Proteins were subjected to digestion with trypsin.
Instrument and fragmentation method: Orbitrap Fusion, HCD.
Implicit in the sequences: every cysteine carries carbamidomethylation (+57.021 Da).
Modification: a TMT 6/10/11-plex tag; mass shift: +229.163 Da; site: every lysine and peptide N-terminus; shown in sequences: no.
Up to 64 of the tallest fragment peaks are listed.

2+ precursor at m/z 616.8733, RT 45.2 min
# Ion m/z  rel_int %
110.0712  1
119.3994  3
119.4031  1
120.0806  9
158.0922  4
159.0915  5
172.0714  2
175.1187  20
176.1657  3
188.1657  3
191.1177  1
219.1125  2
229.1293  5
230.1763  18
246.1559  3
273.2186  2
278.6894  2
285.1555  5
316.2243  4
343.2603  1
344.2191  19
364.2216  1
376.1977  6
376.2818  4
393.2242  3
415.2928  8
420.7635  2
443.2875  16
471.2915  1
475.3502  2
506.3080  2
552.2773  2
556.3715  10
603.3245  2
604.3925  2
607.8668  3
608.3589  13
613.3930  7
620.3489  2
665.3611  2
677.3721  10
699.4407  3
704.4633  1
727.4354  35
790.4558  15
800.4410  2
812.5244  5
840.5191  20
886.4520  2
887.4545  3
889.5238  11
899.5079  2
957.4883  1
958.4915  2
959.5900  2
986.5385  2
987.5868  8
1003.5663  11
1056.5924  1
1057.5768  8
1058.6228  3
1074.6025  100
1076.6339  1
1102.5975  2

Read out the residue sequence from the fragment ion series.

Neutral mass 1231.732 Da (precursor m/z 616.8733, 2+).

y ions read from the C-terminal end; the starting point is water plus a proton (19.018):
y1 175.1187: +156.1009 = R
y2 246.1559: +71.0372 = A
y3 393.2242: +147.0683 = F
y4 506.3080: +113.0838 = L/I
y5 620.3489: +114.0409 = N
y6 677.3721: +57.0232 = G
y7 790.4558: +113.0837 = L/I
y8 889.5238: +99.0680 = V
Subtract the last y ion from the whole peptide (MH+): 343.22 = N with the terminal +229.16

The b ladder begins at 1.007 (a proton) and is read from the N-terminus:
b1 344.2191: +343.2118 = N with the terminal +229.16
b2 443.2875: +99.0684 = V
b3 556.3715: +113.0840 = L/I
b4 613.3930: +57.0215 = G
b5 727.4354: +114.0424 = N
b6 840.5191: +113.0837 = L/I
b7 987.5868: +147.0677 = F
b8 1058.6228: +71.0360 = A
Remainder from the last b ion to MH+ minus water: 156.11 = R

Calculated mass 1231.724 Da; matched peptide NVIGNIFAR. The masses do not tell L from I, so that choice is not read from the ladders.

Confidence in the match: high
Fragment annotation:
F immonium	120.0806
y1-NH3	158.0922
internal-GN	172.0714
y1	175.1187
internal-FA-CO	191.1177
internal-FA	219.1125
y2-NH3	229.1293
y2	246.1559
internal-IGN	285.1555
a1	316.2243
b1	344.2191
y3-NH3	376.1977
y3	393.2242
a2	415.2928
b2	443.2875
y4	506.3080
b3	556.3715
y5-NH3	603.3245
precursor-H2O^2+	607.8668
precursor-NH3^2+	608.3589
b4	613.3930
y5	620.3489
y6	677.3721
a5	699.4407
b5	727.4354
y7	790.4558
a6	812.5244
b6	840.5191
y8	889.5238
a7	959.5900
b7	987.5868
b8	1058.6228